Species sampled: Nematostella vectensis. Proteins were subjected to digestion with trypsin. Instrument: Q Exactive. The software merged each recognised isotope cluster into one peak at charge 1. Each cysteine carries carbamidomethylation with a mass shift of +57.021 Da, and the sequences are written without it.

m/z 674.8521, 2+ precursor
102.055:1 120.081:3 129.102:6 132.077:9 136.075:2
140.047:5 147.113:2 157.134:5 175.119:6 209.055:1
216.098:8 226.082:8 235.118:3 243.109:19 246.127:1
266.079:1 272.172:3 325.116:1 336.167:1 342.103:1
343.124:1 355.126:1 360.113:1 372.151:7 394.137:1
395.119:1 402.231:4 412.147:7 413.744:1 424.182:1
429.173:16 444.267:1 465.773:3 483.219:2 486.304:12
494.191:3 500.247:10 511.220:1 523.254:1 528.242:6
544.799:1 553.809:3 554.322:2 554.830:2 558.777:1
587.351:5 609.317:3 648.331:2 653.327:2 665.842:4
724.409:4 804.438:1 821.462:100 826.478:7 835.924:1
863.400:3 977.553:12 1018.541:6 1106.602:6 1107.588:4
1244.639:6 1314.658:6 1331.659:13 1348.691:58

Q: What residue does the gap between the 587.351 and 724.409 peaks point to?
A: The spacing of 137.058 matches histidine (H), whose residue mass is 137.059.

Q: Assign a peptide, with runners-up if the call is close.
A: NQEGVPHTPLTR
Estimated confidence: 0.99

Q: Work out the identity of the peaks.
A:
ion	m/z
immonium E	102.06
y1	175.12
b2-NH3	226.08
int(PH)	235.12
b2	243.11
int(PHT)	336.17
b3-NH3	355.13
b3	372.15
y7-H2O^2	402.23
b4-NH3	412.15
b4	429.17
y4	486.30
a5	500.25
b5-NH3	511.22
b5	528.24
y10-H2O^2	544.80
y5	587.35
y11-NH3^2	609.32
parent-H2O^2	665.84
y6	724.41
y7-NH3	804.44
y7	821.46
b8	863.40
y9	977.55
y10	1106.60
parent	1348.69

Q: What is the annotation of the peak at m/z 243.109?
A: At m/z 243.109: b2, corresponding to the first 2 residues (NQ), charge 1+.